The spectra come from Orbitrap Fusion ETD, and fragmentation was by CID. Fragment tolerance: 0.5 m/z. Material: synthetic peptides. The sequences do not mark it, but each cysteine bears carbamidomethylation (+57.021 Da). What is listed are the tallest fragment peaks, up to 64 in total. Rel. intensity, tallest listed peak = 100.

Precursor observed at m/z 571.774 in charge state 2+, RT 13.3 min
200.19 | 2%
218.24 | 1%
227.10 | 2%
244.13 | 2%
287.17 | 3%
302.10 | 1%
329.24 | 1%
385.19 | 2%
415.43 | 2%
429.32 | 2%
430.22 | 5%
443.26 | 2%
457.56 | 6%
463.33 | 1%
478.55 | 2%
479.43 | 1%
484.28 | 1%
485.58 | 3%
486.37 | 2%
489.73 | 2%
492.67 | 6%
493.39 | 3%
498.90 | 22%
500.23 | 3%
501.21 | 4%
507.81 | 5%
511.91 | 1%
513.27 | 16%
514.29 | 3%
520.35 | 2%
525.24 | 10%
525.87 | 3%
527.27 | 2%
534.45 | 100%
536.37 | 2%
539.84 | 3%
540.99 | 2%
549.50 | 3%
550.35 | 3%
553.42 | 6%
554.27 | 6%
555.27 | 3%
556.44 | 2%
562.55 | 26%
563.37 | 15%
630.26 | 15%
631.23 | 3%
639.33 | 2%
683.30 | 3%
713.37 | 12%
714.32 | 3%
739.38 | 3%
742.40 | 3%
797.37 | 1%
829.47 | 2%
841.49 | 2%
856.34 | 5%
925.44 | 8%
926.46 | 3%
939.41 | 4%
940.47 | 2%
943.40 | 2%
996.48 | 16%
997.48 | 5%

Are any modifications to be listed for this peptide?
No modifications to list.

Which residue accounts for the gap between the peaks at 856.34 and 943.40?
A difference of 87.06 is observed; it matches serine (S), residue mass 87.03.

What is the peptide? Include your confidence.
KASPEPEGEAAG (prob. 0.99)

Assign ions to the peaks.
534.45 = b11^2 | 562.55 = precursor-H2O^2 | 498.90 = b10^2 | 996.48 = b10 | 513.27 = b5 | 630.26 = y7 | 525.24 = b11-H2O^2 | 997.48 = b10 isotope | 856.34 = y9 | 631.23 = y7 isotope | 514.29 = b5 isotope | 739.38 = b7 | 287.17 = b3 | 943.40 = y10

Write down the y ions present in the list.
y7, y9 and y10.